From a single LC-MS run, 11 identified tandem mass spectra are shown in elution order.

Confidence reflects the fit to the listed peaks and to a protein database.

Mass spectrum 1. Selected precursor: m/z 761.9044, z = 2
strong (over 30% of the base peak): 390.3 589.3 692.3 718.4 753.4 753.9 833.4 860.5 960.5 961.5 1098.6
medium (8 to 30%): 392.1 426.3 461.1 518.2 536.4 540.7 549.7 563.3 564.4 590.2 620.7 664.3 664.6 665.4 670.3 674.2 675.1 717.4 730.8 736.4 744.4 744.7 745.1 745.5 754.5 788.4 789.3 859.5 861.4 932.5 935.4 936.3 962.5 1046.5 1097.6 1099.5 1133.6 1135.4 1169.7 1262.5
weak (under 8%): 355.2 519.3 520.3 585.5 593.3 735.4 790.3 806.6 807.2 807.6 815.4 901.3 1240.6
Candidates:
  ALVAAHTAAQQQSAR	0.99
Precursor error: -4.6 ppm; Species: Prymnesium parvum
Fragment matches: 461.1 is y4; 589.3 is y5; 788.4 is y7; 859.5 is y8; 960.5 is y9; 1097.6 is y10; 355.2 is b4; 426.3 is b5; 563.3 is b6; 664.3 is b7; 735.4 is b8; 806.6 is b9; 717.4 is y6 or b8-H2O; 753.9 is parent-NH3++; 590.2 is y5 iso1

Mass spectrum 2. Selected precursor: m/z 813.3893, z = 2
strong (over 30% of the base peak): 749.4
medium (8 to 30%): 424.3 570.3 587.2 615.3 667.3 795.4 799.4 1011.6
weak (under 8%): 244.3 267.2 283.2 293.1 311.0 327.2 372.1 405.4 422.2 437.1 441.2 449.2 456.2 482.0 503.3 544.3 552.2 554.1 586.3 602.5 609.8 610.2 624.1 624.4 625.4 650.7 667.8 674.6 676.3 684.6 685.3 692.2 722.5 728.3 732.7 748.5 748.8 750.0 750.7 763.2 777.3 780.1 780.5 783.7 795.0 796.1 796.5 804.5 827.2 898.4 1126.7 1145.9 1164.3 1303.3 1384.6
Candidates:
  IKEEDPDAPPSHYK	0.90
Precursor error: -5.7 ppm; Species: Prymnesium parvum
Fragment matches: 728.3 is y6; 799.4 is y7; 1011.6 is y9; 1126.7 is y10; 1384.6 is y12; 615.3 is b5; 898.4 is b8; 587.2 is a5; 804.5 is parent-H2O++

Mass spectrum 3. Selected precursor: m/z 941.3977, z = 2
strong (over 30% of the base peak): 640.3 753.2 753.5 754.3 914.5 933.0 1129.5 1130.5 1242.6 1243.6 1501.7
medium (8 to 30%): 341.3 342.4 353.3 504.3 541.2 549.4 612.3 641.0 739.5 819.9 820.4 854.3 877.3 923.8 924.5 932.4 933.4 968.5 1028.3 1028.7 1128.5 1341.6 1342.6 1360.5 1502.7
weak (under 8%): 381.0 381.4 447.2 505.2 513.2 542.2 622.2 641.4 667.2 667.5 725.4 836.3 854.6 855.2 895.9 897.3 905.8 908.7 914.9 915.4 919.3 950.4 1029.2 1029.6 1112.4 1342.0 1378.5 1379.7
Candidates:
  AGDHC(+57.02)VITNC(+57.02)SYGGTNR	0.99
Precursor error: -4.5 ppm; Species: Prymnesium parvum
Fragment matches: 447.2 is y4; 504.3 is y5; 667.5 is y6; 754.3 is y7; 914.5 is y8; 1028.3 is y9; 1129.5 is y10; 1242.6 is y11; 1341.6 is y12; 1501.7 is y13; 819.9 is y14++; 877.3 is y15++; 381.4 is b4; 541.2 is b5; 640.3 is b6; 753.2 is b7; 968.5 is b9; 1128.5 is b10; 1378.5 is b12; 1112.4 is y10-NH3; 622.2 is b6-H2O; 836.3 is b8-H2O; 950.4 is b9-H2O; 1360.5 is b12-H2O; 353.3 is a4; 513.2 is a5; 612.3 is a6; 725.4 is a7; 932.4 is parent-H2O++; 505.2 is y5 iso1; 542.2 is b5 iso1; 1130.5 is y10 iso1; 1243.6 is y11 iso1; 1379.7 is b12 iso1; 1502.7 is y13 iso1

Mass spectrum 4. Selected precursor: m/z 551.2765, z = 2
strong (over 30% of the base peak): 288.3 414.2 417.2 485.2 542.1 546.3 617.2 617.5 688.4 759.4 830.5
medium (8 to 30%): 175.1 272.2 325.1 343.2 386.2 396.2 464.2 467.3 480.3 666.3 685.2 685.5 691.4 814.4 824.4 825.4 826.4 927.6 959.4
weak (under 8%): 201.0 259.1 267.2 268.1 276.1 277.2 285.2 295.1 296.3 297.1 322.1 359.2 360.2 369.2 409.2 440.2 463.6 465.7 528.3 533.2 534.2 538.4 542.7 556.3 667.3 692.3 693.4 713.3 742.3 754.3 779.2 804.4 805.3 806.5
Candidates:
  AAEAAAAEELR	0.99
Precursor error: -7.0 ppm; Species: Prymnesium parvum
Fragment matches: 175.1 is y1; 288.3 is y2; 417.2 is y3; 546.3 is y4; 617.5 is y5; 688.4 is y6; 759.4 is y7; 830.5 is y8; 959.4 is y9; 480.3 is y9++; 272.2 is b3; 343.2 is b4; 414.2 is b5; 485.2 is b6; 556.3 is b7; 685.2 is b8; 814.4 is b9; 927.6 is b10; 325.1 is b4-H2O; 396.2 is b5-H2O; 467.3 is b6-H2O; 538.4 is b7-H2O; 386.2 is a5; 542.1 is parent-H2O++

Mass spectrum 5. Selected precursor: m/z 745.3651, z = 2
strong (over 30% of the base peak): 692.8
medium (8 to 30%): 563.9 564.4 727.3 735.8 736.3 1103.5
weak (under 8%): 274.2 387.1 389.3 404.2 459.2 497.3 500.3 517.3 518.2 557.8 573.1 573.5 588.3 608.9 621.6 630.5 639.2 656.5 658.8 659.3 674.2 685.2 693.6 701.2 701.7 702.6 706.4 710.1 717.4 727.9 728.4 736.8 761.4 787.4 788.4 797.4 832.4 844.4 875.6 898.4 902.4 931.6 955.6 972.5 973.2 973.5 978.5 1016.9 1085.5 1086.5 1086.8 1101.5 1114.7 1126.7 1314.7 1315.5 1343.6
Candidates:
  DSALMQQQAQLEK	0.99
Precursor error: -5.8 ppm; Species: Prymnesium parvum
Fragment matches: 389.3 is y3; 517.3 is y4; 588.3 is y5; 844.4 is y7; 972.5 is y8; 1103.5 is y9; 608.9 is y10++; 274.2 is b3; 387.1 is b4; 518.2 is b5; 902.4 is b8; 1101.5 is b10; 1343.6 is b12; 1085.5 is y9-H2O; 736.3 is parent-H2O++

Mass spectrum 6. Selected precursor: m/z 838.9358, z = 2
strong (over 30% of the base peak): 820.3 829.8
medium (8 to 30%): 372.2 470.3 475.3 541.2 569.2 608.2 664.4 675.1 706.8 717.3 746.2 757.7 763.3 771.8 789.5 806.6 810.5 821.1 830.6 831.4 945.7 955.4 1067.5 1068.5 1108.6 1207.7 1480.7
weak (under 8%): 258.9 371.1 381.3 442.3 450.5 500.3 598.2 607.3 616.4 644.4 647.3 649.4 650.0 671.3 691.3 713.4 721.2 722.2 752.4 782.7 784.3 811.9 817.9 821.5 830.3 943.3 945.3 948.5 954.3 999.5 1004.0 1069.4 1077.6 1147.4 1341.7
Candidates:
  VPSGEVYGGNPAVFKR	0.99
Precursor error: -6.6 ppm; Species: Prymnesium parvum
Fragment matches: 450.5 is y3; 717.3 is y6; 945.7 is y9; 1108.6 is y10; 1207.7 is y11; 1480.7 is y14; 470.3 is b5; 569.2 is b6; 943.3 is b10-NH3; 442.3 is a5; 541.2 is a6; 789.5 is b8 or y15++; 829.8 is parent-H2O++

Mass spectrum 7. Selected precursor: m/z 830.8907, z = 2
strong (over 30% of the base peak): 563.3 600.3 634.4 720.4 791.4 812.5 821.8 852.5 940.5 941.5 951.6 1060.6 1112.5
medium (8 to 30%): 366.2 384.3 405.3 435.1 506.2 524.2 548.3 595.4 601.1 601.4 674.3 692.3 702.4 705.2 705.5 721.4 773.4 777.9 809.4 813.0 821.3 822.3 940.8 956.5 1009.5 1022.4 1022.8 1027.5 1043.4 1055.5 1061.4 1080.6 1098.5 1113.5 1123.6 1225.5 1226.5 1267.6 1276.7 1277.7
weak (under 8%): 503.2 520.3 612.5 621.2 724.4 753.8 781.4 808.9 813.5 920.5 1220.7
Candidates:
  EYTGSTAVFAAGTTER	0.99
Precursor error: -4.3 ppm; Species: Prymnesium parvum
Fragment matches: 405.3 is y3; 506.2 is y4; 563.3 is y5; 634.4 is y6; 705.5 is y7; 852.5 is y8; 951.6 is y9; 1022.4 is y10; 1123.6 is y11; 1267.6 is y13; 809.4 is b8; 956.5 is b9; 1027.5 is b10; 1098.5 is b11; 520.3 is b5-H2O; 621.2 is b6-H2O; 692.3 is b7-H2O; 791.4 is b8-H2O; 1009.5 is b10-H2O; 1080.6 is b11-H2O; 366.2 is a3; 781.4 is a8; 821.8 is parent-H2O++

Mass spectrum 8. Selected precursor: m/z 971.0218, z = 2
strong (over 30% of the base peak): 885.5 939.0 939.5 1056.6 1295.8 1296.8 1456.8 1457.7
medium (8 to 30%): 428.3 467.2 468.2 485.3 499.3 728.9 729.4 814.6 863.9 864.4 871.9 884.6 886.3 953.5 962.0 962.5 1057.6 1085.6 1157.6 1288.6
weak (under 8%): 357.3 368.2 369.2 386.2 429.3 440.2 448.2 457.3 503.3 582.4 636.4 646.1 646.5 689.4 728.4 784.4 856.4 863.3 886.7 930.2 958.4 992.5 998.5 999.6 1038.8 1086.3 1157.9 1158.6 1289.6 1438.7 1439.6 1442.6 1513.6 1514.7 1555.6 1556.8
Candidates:
  VVDM(+15.99)GKPISIPVGEGTLGR	0.90
Precursor error: -5.7 ppm; Species: Prymnesium parvum
Fragment matches: 503.3 is y5; 689.4 is y7; 885.5 is y9; 998.5 is y10; 1085.6 is y11; 1295.8 is y13; 814.6 is y16++; 871.9 is y17++; 646.5 is b6; 856.4 is b8; 1056.6 is b10; 1438.7 is b14; 428.3 is y4-H2O; 485.3 is y5-H2O; 1038.8 is b10-H2O; 962.0 is parent-H2O++; 886.3 is y9 iso1; 1057.6 is b10 iso1; 1296.8 is y13 iso1

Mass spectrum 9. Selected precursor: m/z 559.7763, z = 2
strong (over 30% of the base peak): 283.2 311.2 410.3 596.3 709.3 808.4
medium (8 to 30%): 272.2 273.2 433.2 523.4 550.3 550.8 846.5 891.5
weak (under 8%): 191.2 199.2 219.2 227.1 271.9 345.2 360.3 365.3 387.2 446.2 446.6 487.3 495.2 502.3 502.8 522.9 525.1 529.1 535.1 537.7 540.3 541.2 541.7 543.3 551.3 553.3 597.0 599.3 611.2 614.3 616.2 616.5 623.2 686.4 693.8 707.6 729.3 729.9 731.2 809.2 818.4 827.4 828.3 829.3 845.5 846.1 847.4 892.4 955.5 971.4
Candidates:
  YFVLYNDGK	0.99
Precursor error: -5.7 ppm; Species: Prymnesium parvum
Fragment matches: 433.2 is y4; 596.3 is y5; 709.3 is y6; 808.4 is y7; 311.2 is b2; 410.3 is b3; 523.4 is b4; 686.4 is b5; 283.2 is a2; 550.3 is parent-H2O++; 809.2 is y7 iso1

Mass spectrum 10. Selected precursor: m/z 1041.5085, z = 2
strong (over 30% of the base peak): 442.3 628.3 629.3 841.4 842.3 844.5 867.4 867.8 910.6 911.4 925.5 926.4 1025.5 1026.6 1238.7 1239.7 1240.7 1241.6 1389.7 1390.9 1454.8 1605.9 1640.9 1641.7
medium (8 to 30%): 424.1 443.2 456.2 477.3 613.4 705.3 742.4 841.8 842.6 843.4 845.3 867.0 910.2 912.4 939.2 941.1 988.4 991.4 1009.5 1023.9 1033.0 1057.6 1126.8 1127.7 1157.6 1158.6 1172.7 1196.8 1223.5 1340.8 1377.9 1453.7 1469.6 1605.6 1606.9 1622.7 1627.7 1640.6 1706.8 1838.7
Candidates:
  M(+15.99)VETPNGVSIIGYTDINSR	0.90
Precursor error: -3.6 ppm; Species: Prymnesium parvum
Fragment matches: 705.3 is y6; 925.5 is y8; 1238.7 is y11; 1605.9 is y15; 477.3 is b4; 844.5 is b8; 1157.6 is b11; 1377.9 is b13; 1026.6 is b10-H2O; 1706.8 is b16 or y16; 926.4 is y8 iso1; 1158.6 is b11 iso1; 1239.7 is y11 iso1; 1606.9 is y15 iso1

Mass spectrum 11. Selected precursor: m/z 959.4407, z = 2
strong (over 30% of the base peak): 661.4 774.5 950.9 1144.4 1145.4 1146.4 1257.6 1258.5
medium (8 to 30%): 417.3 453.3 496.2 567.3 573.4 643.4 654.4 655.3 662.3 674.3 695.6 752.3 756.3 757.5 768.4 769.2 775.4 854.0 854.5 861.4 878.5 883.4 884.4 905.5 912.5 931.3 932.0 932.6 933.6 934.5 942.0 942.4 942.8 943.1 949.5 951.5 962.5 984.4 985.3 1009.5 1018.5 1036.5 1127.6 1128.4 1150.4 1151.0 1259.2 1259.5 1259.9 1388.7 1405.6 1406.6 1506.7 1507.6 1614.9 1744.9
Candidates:
  VLEATFIC(+57.02)TDNSNFMR	0.99
Precursor error: -4.8 ppm; Species: Prymnesium parvum
Fragment matches: 453.3 is y3; 567.3 is y4; 654.4 is y5; 768.4 is y6; 883.4 is y7; 984.4 is y8; 1144.4 is y9; 1257.6 is y10; 661.4 is b6; 774.5 is b7; 934.5 is b8; 496.2 is b5-H2O; 643.4 is b6-H2O; 950.9 is parent-H2O++; 662.3 is b6 iso1; 775.4 is b7 iso1; 884.4 is y7 iso1

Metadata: The origin of the sample is Prymnesium parvum. Conditions of this sample: strain: 12B1; material: lyophilized cell pellet; extract: tryptic peptides (urea/SDS lysate). Protein cleavage by trypsin. The instrument in this experiment was Orbitrap Fusion; ions were fragmented by CID. The fragment scans are low resolution (about ±0.5 m/z).